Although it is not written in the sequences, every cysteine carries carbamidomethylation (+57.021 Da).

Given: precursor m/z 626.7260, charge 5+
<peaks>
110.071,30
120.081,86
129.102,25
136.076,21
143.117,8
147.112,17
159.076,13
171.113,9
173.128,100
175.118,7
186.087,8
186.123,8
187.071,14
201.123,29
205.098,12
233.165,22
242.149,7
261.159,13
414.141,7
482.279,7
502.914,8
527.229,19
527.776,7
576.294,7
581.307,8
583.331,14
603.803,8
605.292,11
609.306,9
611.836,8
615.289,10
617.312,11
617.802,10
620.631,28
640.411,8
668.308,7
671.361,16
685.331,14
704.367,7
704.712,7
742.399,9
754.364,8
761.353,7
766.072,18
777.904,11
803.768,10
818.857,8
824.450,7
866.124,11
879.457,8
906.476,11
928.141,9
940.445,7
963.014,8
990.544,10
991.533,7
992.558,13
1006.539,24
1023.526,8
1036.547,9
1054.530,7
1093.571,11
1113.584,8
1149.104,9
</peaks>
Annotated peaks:
y1+ 175.118
y4+ 482.279
y5+ 583.331
y10+ 1036.547
y11+ 1093.571
y15++ 777.904
y17++ 906.476
y18++ 963.014
y19++ 1006.539
y19+++ 671.361
y21++ 1113.584
y22++ 1149.104
y25+++ 866.124
y27+++ 928.141
b2+ 201.123
a2+ 173.128
int. AV-CO 143.117
int. TG 159.076
int. AV 171.113
int. QG 186.087
int. GE 187.071
int. FG 205.098
int. IF-CO 233.165
int. AAV 242.149
int. IF 261.159
imm(H) 110.071
imm(F) 120.081
Peptide matches:
1) SIFGEDALAN[+0.9840]VSIEKPVHQGPDAAVTGHIR 0.85
2) none of these 0.15
Mods: deamidation on N10 | Formula: C137H217N39O45 | Precursor error: +1.4 ppm | Explained intensity: 56% | Bond coverage: 14 of 29 | Protein's organism: Mus musculus | Neutral mass: 3128.594 Da | Order taken from the database: S1-I2, G4-E5, D6-L8, N10-V11, E14-K15, P16-Q19, P21-V25, G27-I29

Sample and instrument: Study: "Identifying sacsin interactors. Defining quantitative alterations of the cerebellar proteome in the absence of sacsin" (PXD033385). The study's record names Homo sapiens and Mus musculus. Experimental condition: strain: C57BL/6; material: cerebellum; genotype: wild type; extract: whole tissue lysate (8 M urea); method: Orbitrap Exploris 480. The peptides come from proteins digested with trypsin. Peptides were fragmented with HCD.